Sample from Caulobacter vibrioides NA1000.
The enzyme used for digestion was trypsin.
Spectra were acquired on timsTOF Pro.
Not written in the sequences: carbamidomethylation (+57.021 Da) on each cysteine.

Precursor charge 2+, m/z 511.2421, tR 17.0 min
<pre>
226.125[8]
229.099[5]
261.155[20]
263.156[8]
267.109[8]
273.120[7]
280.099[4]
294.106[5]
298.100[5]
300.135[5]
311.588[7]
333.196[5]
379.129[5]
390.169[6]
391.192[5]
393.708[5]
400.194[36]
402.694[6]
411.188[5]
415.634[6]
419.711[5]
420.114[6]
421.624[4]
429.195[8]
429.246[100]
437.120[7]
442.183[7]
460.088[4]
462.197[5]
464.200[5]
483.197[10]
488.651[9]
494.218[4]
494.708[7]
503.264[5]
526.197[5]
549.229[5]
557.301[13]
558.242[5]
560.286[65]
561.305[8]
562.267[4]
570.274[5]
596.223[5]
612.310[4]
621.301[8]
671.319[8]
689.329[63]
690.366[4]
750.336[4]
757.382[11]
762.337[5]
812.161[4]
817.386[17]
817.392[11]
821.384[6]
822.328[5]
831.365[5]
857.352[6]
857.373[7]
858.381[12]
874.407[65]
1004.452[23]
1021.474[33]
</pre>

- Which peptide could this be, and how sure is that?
  FGQEMPAGGK, 0.99

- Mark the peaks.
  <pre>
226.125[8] none
229.099[5] int(MP)
261.155[20] y_3
263.156[8] none
267.109[8] none
273.120[7] none
280.099[4] none
294.106[5] none
298.100[5] none
300.135[5] int(MPA)
311.588[7] none
333.196[5] none
379.129[5] none
390.169[6] none
391.192[5] none
393.708[5] none
400.194[36] y_8-H2O 2+
402.694[6] none
411.188[5] none
415.634[6] none
419.711[5] none
420.114[6] none
421.624[4] none
429.195[8] y_9-NH3 2+
429.246[100] y_5
437.120[7] none
442.183[7] none
460.088[4] none
462.197[5] b_4
464.200[5] none
483.197[10] none
488.651[9] none
494.218[4] none
494.708[7] none
503.264[5] none
526.197[5] none
549.229[5] none
557.301[13] none
558.242[5] none
560.286[65] y_6
561.305[8] none
562.267[4] none
570.274[5] none
596.223[5] none
612.310[4] none
621.301[8] none
671.319[8] y_7-H2O
689.329[63] y_7
690.366[4] none
750.336[4] none
757.382[11] none
762.337[5] none
812.161[4] none
817.386[17] y_8
817.392[11] none
821.384[6] none
822.328[5] none
831.365[5] none
857.352[6] none
857.373[7] y_9-NH3
858.381[12] none
874.407[65] y_9
1004.452[23] none
1021.474[33] precursor
</pre>

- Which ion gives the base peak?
  The signal at m/z 429.246 is annotated y_5: the last 5 residues (PAGGK), charge 1+.

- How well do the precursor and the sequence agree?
  The calculated m/z equals 511.2422; accordingly, the error equals -0.2 ppm.